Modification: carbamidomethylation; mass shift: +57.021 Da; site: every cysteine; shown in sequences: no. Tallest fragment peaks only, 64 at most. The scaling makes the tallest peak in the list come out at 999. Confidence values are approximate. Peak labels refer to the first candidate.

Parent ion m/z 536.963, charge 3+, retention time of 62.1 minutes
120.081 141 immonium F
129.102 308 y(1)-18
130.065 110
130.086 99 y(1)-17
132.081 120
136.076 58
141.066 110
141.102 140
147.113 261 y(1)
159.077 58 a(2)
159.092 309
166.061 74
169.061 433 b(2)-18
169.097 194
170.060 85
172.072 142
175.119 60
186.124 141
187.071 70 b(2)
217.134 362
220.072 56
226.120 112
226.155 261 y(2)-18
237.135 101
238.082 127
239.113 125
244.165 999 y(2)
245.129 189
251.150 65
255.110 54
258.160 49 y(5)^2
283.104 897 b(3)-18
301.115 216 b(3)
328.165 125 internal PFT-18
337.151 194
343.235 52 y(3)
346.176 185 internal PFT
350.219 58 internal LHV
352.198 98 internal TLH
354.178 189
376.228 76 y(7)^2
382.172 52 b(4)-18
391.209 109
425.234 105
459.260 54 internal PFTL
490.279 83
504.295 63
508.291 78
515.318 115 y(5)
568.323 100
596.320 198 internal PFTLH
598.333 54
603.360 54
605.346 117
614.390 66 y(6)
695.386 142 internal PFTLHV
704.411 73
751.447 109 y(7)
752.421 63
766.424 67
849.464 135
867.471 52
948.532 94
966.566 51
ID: EGNVPFTLHVATVPK (99%)
Modified residues: none | Calculated monoisotopic mass: 1607.8671 Da | Bond coverage: 8 of 14 | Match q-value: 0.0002 | Measured neutral mass: 1607.867 Da

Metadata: The protein sample was treated with trypsin for digestion. Mass spectrometer: Q Exactive.